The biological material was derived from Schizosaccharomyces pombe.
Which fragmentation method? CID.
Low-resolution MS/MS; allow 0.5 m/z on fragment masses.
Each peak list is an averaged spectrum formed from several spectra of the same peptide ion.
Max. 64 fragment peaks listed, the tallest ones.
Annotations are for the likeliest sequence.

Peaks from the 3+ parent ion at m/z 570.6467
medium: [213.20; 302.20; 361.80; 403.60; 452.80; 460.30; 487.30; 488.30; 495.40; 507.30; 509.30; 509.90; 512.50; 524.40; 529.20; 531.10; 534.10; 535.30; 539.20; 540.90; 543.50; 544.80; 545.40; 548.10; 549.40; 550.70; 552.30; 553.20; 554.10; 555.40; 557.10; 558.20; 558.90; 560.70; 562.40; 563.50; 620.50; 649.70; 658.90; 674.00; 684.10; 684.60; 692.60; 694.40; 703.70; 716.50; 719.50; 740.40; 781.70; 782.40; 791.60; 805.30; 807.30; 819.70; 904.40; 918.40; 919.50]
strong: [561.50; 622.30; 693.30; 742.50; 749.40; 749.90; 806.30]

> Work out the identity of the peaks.
y(4) (507.30), y(5) (622.30), y(6) (693.30), y(8) (919.50), y(8)++ (460.30), y(13)++ (749.40), b(2) (213.20), b(5) (549.40), b(7) (791.60), b(8) (904.40), b(8)++ (452.80), b(9)++ (509.30), b(10)++ (544.80), b(14)++ (782.40), y(7) or y(14)++ (806.30), y(6) isotope (694.40)

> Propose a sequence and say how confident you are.
VLAQHLELLADC(cam)SLK - 99%

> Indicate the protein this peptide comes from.
DNA-directed RNA polymerase III subunit rpc3 (rpc82, Q9C106), residues 385 to 399.